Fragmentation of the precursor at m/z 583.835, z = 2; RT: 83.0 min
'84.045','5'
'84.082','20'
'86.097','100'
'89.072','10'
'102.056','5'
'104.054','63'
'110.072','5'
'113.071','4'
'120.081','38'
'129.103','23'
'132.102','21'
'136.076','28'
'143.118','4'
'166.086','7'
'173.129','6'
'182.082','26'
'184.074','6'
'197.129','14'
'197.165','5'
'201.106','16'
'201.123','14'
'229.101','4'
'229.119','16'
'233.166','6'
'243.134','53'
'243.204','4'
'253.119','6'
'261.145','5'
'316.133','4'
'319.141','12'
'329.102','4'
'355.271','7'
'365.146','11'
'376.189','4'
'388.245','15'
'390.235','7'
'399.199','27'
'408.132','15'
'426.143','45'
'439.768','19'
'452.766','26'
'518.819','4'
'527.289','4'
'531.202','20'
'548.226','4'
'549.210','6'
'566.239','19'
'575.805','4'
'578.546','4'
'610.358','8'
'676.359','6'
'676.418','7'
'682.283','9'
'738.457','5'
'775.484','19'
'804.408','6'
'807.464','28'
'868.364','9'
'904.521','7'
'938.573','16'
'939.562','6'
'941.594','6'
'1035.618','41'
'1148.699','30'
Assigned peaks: 132.102 = y1 +L, 261.145 = y2 +E, 610.358 = y5 +HIV, 738.457 = y6 +K, 938.573 = y8 +SL, 1035.618 = y9 +P, 229.101 = b2 +MP, 316.133 = b3 +S, 807.464 = b7, 243.134 = y2-H2O, 676.359 = b6-H2O, 201.106 = a2, 676.418 = internal PSLKHI, 84.045 = imm(E-H2O), 84.082 = imm(K-NH3), 86.097 = imm(L/I), 102.056 = imm(E), 104.054 = imm(M), 110.072 = imm(H)
Candidate: MPSLKHIVEL
Probability: 99%
Next best: none
Share of listed intensity explained: 42%
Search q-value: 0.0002
From protein: Ran-binding protein 6 (RANBP6, O60518)
Neutral mass: 1165.655 Da
Order taken from the database: H6-I7

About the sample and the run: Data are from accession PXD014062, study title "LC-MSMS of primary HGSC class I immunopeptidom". The analysed material came from Homo sapiens. Sample details: material: ovarian tumor tissue; clinical group: high-grade serous ovarian carcinoma; extract: MHC class I immunoprecipitated peptides (W6/32). A protease was not used on the sample before the peptides were measured. Instrument for these spectra: Q Exactive HF.